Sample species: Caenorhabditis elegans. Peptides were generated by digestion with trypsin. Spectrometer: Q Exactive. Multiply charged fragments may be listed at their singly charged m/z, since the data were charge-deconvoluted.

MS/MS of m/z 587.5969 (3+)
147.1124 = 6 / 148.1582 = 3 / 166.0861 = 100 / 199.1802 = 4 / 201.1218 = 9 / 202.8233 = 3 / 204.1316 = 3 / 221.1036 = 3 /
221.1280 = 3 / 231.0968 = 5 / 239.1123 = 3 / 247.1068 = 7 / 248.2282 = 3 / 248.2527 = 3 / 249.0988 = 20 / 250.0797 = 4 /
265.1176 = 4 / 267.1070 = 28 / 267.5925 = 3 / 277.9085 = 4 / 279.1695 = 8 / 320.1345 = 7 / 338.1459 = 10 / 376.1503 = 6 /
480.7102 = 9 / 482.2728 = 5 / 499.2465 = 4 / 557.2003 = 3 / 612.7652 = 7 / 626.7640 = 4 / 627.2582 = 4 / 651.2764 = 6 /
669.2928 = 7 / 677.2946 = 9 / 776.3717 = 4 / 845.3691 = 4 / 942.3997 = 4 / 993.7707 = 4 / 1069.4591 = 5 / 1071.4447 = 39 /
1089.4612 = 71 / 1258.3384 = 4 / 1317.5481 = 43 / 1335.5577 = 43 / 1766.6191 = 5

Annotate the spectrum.
y1: 166.0861
y2: 279.1695
b2: 267.1070
b3: 338.1459
b8++: 480.7102
b9: 1089.4612
b10++: 626.7640
b11++: 677.2946
b2-H2O: 249.0988
b3-H2O: 320.1345
b8-H2O: 942.3997
b9-H2O: 1071.4447
b11-H2O: 1335.5577
a2: 239.1123
int TE: 231.0968
int YT-H2O: 247.1068
int YT: 265.1176

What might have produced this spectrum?
EHAVQHEEEYTELF
Probability correct: 99%